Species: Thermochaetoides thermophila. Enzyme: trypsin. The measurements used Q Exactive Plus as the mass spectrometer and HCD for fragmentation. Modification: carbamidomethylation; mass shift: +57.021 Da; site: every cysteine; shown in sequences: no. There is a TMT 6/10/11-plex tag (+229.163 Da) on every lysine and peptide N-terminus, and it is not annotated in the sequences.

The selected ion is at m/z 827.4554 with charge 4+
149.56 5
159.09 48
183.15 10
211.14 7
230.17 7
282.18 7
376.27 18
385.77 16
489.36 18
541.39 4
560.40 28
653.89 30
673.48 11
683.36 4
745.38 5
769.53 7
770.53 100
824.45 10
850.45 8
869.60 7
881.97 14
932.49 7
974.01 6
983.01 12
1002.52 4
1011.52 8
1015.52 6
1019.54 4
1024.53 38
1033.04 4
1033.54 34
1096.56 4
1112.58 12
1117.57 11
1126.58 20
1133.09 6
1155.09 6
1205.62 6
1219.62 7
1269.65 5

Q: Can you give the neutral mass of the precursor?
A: Using (m/z − 1.00728) × 4, the mass is 3305.792 Da.

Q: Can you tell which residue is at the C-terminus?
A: It is lysine (K).

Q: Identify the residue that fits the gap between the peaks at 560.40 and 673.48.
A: Peak-to-peak difference 113.08; matches leucine or isoleucine (L/I), residue mass 113.08.

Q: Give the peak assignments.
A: y1 = 376.27, y2 = 489.36, y3 = 560.40, y4 = 673.48, y5 = 770.53, y5^2 = 385.77, y6 = 869.60, b6 = 850.45, b8^2 = 653.89, b11^2 = 824.45, b12^2 = 881.97, b13^2 = 932.49, b14^2 = 983.01, b15^2 = 1033.54, b16^2 = 1126.58, b17^2 = 1219.62, b14-18^2 = 974.01, b15-18^2 = 1024.53, b16-18^2 = 1117.57, internal PL-28 = 183.15, internal PL = 211.14, internal PLA = 282.18, W immonium = 159.09, whole tag = 230.17

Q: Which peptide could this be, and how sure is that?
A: FLSTGDVKPEDDTTTWWVPLALK (0.99)